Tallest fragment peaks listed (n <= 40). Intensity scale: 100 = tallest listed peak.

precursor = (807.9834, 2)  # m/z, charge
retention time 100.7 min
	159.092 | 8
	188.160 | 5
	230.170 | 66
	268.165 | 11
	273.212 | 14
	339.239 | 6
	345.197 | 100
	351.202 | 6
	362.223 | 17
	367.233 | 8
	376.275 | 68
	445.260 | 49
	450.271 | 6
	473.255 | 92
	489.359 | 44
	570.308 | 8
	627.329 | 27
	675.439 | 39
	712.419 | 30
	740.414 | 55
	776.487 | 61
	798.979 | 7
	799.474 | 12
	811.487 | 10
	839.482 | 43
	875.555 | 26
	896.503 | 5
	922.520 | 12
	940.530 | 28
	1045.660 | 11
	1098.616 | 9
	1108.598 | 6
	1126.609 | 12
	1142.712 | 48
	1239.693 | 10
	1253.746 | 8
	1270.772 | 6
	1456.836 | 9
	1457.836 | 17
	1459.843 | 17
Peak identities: y1 +K(+229.16) at 376.275, y2 +L at 489.359, y3 +W at 675.439, y4 +T at 776.487, y5 +V at 875.555, y7 +GL at 1045.660, y8 +P at 1142.712, y9 +Q at 1270.772, b1 +(+229.16)-D at 345.197, b2 +Q at 473.255, b3 +P at 570.308, b4 +G at 627.329, b5 +L at 740.414, b6 +V at 839.482, b7 +T at 940.530, b8 +W at 1126.609, b9 +L at 1239.693, y9-17 at 1253.746, b7-18 at 922.520, b8-18 at 1108.598, a2 at 445.260, a5 at 712.419, a6 at 811.487, a8 at 1098.616, precursor-18^2 at 798.979, precursor-17^2 at 799.474, PGL internal at 268.165, PGLV internal at 367.233, imm W at 159.092, intact tag at 230.170
Ranking: {"(+229.16)-DQPGLVTWLK(+229.16)": "very high"}
PTMs: a TMT 6/10/11-plex tag on the N-terminus and a TMT 6/10/11-plex tag on K10
Calculated monoisotopic mass: 1613.9547 Da
Protein: Protein Obscurin (Obsc, A8DYP0)
Protein positions: 1042-1051
Precursor neutral mass: 1613.952 Da
Residues the ladder does not order: none

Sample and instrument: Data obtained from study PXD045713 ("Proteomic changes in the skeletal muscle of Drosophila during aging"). The analysed material came from Drosophila melanogaster. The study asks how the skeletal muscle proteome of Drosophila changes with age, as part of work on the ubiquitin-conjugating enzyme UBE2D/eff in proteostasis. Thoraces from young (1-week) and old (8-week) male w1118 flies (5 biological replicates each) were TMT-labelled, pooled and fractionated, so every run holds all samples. Sample details: run type: fraction series; strain: w1118; material: thorax (skeletal muscle), male; mixed conditions: age 1 week and 8 weeks; fraction: 1. Enzyme used for proteolysis: trypsin. Run on Orbitrap Fusion, fragmented with HCD.